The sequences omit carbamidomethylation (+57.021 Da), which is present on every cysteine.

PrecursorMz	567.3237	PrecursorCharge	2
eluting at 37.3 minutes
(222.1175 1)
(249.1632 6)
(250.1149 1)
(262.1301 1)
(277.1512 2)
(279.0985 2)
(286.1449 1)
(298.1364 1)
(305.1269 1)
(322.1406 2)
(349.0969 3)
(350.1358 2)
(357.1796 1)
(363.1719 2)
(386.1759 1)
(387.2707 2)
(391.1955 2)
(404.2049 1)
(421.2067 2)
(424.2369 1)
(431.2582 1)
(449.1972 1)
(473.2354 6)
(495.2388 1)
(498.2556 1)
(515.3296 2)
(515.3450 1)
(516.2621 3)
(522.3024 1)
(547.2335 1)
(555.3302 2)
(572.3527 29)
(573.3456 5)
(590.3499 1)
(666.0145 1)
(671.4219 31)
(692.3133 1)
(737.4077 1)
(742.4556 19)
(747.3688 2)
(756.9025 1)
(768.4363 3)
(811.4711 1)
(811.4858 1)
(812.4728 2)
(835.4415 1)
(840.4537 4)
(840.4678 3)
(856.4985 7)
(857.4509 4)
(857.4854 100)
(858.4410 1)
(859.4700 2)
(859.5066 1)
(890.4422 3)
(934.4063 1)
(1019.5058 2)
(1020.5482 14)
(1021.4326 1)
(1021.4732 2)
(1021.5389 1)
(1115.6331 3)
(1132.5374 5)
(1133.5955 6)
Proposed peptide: LYN(deam)AVGQLVR
How sure: almost certain
Precursor mass error: +7.7 ppm
Bond coverage: 7 of 9
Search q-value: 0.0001
Organism: Chryseobacterium nematophagum
Measured neutral mass: 1132.633 Da
Residues the ladder does not order: L8-R10
Fragment assignments:
a2: 249.1632
b2: 277.1512
int(YN(deam)): 279.0985
int(YN(deam)A): 350.1358
y3: 387.2707
y4: 515.3296
y5-NH3: 555.3302
y5: 572.3527
y6: 671.4219
y7: 742.4556
b7: 747.3688
y8-NH3: 840.4537
y8: 857.4854
y9: 1020.5482

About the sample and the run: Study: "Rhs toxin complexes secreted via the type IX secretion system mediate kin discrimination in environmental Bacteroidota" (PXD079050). Organism(s): Chryseobacterium nematophagum. Experimental condition: material: culture supernatant (secreted proteins); genotype: wild type; time: overnight culture; extract: TCA precipitation. Protein cleavage by trypsin. Instrument for these spectra: timsTOF HT.